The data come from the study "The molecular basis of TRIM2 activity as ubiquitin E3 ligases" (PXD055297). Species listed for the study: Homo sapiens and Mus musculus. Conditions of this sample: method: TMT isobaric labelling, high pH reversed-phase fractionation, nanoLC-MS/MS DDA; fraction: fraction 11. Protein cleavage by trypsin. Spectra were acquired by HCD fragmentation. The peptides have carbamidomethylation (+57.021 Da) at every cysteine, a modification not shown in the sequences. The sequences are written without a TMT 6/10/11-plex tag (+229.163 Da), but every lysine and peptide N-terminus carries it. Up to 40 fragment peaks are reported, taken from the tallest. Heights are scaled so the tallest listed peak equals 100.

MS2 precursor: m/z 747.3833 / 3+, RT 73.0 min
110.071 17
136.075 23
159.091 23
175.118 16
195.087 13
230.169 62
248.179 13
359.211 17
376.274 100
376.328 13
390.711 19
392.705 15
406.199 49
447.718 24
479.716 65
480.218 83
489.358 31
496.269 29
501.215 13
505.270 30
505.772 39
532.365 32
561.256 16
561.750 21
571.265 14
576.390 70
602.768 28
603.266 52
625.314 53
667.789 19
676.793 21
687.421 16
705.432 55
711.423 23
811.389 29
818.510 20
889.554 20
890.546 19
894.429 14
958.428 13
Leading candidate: EHEWM(+15.99)YTEALESLK
Assignment confidence: confident
Close rivals: none
Modified residues: oxidation on M5
Matched intensity: 60%
Backbone bonds with an ion: 11 of 13
Peak assignments: {"376.274": "y1", "489.358": "y2", "576.390": "y3", "705.432": "y4", "818.510": "y5", "889.554": "y6", "359.211": "b1", "496.269": "b2", "625.314": "b3", "811.389": "b4", "406.199": "b4 2+", "958.428": "b5", "479.716": "b5 2+", "687.421": "y4-H2O", "894.429": "b5-CH4SO", "602.768": "b7-H2O 2+", "110.071": "imm H", "136.075": "imm Y", "159.091": "imm W", "230.169": "tag ion"}